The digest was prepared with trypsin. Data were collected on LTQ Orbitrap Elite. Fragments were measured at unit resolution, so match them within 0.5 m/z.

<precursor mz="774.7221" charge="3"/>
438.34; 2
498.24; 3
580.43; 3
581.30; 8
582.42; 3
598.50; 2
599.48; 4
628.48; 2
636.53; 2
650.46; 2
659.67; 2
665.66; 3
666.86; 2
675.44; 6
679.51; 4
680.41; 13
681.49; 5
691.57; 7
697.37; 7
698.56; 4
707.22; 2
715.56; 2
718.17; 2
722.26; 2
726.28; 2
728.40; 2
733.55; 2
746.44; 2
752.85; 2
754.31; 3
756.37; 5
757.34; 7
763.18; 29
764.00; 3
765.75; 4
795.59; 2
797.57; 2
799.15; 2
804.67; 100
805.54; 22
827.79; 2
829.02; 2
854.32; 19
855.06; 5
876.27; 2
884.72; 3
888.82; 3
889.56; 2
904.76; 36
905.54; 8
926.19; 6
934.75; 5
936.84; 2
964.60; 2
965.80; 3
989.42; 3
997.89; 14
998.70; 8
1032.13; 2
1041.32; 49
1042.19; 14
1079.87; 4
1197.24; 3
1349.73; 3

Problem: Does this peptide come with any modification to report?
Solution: No, nothing to report.

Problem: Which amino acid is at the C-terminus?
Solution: K, that is, lysine.

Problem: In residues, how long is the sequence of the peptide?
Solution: Length: 19 residues.

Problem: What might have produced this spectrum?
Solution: QLSWTVPEGQFDHFLVQYK, 99%

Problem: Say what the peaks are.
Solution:
m/z 804.67: y13++
m/z 1041.32: y17++
m/z 904.76: y15++
m/z 763.18: b13++
m/z 854.32: y14++
m/z 997.89: y16++ or b17-H2O++
m/z 691.57: y11++
m/z 697.37: b6-H2O
m/z 698.56: b6-H2O isotope
m/z 715.56: b6
m/z 650.46: y5

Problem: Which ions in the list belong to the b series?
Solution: b6 and b13.

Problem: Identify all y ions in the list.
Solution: y5, y11, y13, y14, y15 and y17.

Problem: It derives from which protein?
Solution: Tenascin XB (TNXB, K7GRK7), residues 2006 to 2024 (not unique: other genes encoding it, 9).

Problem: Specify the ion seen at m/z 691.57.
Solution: What appears at m/z 691.57 is y11++, namely the last 11 residues (GQFDHFLVQYK), charge 2+.